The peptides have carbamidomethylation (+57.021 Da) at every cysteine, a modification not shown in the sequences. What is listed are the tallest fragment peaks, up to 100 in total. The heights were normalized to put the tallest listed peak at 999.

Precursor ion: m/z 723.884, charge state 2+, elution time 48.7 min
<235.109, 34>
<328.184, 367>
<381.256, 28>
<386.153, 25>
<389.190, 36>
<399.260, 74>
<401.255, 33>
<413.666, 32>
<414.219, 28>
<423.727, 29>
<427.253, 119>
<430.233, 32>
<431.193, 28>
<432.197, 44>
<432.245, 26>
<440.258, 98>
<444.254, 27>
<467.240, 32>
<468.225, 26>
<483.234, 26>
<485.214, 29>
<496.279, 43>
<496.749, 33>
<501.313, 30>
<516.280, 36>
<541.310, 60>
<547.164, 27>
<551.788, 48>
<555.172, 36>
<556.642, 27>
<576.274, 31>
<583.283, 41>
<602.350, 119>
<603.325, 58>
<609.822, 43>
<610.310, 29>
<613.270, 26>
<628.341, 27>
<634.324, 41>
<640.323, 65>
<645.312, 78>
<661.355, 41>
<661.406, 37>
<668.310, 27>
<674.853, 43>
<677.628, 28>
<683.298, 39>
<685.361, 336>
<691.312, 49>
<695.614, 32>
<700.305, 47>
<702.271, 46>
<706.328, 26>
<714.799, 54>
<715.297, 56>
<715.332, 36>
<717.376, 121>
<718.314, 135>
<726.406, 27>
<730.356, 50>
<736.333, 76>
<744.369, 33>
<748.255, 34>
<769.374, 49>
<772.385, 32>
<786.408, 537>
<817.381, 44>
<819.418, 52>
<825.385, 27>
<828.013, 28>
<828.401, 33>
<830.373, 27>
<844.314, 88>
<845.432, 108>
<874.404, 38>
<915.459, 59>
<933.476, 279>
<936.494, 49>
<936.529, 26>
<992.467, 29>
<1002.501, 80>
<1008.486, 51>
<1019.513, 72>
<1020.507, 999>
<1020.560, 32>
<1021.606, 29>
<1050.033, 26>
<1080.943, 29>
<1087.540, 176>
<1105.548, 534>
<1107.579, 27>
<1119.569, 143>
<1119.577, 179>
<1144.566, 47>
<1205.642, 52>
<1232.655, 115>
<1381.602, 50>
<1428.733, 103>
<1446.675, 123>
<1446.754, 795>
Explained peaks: y4 (440.26), y5 (541.31), y6 (628.34), y7 (685.36), y8 (786.41), y9 (933.48), y9^2 (467.24), y10 (1020.51), y11 (1119.58), y12 (1232.66), b3 (328.18), b4 (427.25), b6 (661.36), b8 (819.42), b11 (1144.57), y8-17 (769.37), y9-18 (915.46), y10-18 (1002.50), b5-18 (496.28), a4 (399.26), parent (1446.75), internal SF (235.11)
Match: VDLVSFTGSTHVGK
Probability correct: 99%
Alternative assignments: none close
Elemental formula: C64H103N17O21
Calculated mass: 1445.7514 Da
Share of listed intensity explained: 51%
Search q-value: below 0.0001
Likely co-fragmented peptide: DDLPYQDPSASIK (2+), giving y6 (602.35), y7 (717.38), y8 (845.43), y10 (1105.55)

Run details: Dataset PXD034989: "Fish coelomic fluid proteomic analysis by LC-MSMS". enzyme=trypsin. Mass spectrometer used: timsTOF Pro.